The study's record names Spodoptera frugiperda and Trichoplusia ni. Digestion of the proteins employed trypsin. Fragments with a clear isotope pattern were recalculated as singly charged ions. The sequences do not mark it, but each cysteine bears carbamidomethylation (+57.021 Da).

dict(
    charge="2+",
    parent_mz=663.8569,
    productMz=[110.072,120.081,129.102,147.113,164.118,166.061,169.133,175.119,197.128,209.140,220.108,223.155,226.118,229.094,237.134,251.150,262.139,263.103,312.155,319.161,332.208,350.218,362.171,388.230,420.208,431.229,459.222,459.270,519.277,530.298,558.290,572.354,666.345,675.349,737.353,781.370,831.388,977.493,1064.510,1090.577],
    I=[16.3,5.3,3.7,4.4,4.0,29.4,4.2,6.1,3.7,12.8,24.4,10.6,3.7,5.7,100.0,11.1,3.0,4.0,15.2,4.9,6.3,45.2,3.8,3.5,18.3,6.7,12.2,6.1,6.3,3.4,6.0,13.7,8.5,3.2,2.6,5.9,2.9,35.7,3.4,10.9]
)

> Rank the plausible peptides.
VHLPVDFVTGDK (prob. 99%)

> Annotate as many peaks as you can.
147.113 (y1 +K), 262.139 (y2 +D), 319.161 (y3 +G), 420.208 (y4 +T), 519.277 (y5 +V), 666.345 (y6 +F), 781.370 (y7 +D), 977.493 (y9 +PV), 1090.577 (y10 +L), 237.134 (b2 +VH), 350.218 (b3 +L), 129.102 (y1-H2O), 332.208 (b3-H2O), 209.140 (a2), 169.133 (internal-PV-CO), 197.128 (internal-PV), 223.155 (internal-HL-CO), 251.150 (internal-HL), 263.103 (internal-DF), 312.155 (internal-PVD), 362.171 (internal-VDF), 459.222 (internal-PVDF), 558.290 (internal-PVDFV), 110.072 (imm H), 120.081 (imm F)